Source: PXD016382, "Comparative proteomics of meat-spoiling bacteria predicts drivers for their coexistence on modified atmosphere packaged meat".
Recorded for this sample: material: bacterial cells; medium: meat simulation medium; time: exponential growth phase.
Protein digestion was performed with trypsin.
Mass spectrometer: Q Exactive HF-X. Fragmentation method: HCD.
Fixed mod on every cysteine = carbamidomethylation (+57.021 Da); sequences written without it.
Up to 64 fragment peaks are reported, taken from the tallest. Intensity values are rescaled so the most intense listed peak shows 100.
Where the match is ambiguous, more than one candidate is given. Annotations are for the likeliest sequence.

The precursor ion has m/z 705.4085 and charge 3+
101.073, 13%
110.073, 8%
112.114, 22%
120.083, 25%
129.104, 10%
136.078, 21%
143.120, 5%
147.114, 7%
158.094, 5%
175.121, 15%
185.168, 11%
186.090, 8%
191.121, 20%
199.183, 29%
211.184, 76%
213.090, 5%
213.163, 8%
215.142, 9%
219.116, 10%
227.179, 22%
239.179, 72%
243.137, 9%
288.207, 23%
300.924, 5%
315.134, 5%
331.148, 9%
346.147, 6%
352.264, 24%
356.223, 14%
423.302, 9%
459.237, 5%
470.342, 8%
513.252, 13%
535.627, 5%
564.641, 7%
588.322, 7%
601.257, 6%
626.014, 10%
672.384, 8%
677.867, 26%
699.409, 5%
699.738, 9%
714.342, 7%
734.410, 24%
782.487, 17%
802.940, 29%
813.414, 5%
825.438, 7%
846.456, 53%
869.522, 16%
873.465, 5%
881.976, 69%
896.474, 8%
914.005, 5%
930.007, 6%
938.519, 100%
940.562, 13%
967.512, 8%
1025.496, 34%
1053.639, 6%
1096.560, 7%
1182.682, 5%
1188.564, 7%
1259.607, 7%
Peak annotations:
- 175.12: y_1 +R
- 288.21: y_2 +L
- 677.87: y_12^2
- 734.41: y_13^2 +L
- 802.94: y_14^2 +H
- 846.46: y_15^2 +S
- 881.98: y_16^2 +A
- 588.32: y_16^3
- 938.52: y_17^2 +L
- 626.01: y_17^3
- 239.18: b_2 +[Delta:H(2)C(2)]-VL
- 352.26: b_3 +L
- 423.30: b_4 +A
- 914.01: b_17^2
- 158.09: y_1-NH3
- 930.01: y_17-NH3^2
- 1053.64: b_10-NH3
- 211.18: a_2
- 199.18: int LL-CO
- 215.14: int EL-CO
- 227.18: int LL
- 243.14: int EL
- 110.07: imm. H
Ranking: {"[Delta:H(2)C(2)]-VLLASHLGRPNGEVVEELR": 0.75, "none of these": 0.25}